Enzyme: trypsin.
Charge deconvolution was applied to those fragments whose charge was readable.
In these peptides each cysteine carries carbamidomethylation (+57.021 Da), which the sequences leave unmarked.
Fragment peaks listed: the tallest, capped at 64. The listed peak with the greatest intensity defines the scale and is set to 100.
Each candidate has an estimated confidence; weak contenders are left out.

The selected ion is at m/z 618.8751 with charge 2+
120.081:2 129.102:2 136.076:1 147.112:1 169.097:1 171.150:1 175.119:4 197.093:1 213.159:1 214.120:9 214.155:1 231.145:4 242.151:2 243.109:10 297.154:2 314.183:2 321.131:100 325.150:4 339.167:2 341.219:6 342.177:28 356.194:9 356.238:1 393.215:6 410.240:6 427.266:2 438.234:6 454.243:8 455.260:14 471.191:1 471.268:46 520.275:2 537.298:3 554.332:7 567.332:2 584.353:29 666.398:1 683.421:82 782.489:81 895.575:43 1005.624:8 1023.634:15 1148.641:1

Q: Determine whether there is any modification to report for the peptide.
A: No, none.

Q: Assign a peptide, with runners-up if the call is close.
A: VNQLVVLPAQR
Probability correct: 0.99
Close rivals: none close

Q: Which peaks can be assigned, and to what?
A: 169.097 (int. PA), 175.119 (y1), 197.093 (b2-NH3), 213.159 (int. LV), 214.120 (b2), 214.155 (int. QL-CO), 242.151 (int. QL), 243.109 (int. NQ), 297.154 (int. PAQ), 314.183 (a3), 325.150 (b3-NH3), 341.219 (int. QLV), 342.177 (b3), 356.194 (int. NQL), 410.240 (int. LPAQ), 427.266 (a4), 438.234 (b4-NH3), 454.243 (y4-NH3), 455.260 (b4), 471.268 (y4), 537.298 (b5-NH3), 554.332 (b5), 567.332 (y5-NH3), 584.353 (y5), 666.398 (y6-NH3), 683.421 (y6), 782.489 (y7), 895.575 (y8), 1023.634 (y9)

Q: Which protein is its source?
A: non-specific serine/threonine protein kinase (LOC113494260, A0A7E5VJ51, Trichoplusia ni), residues 1006 to 1016.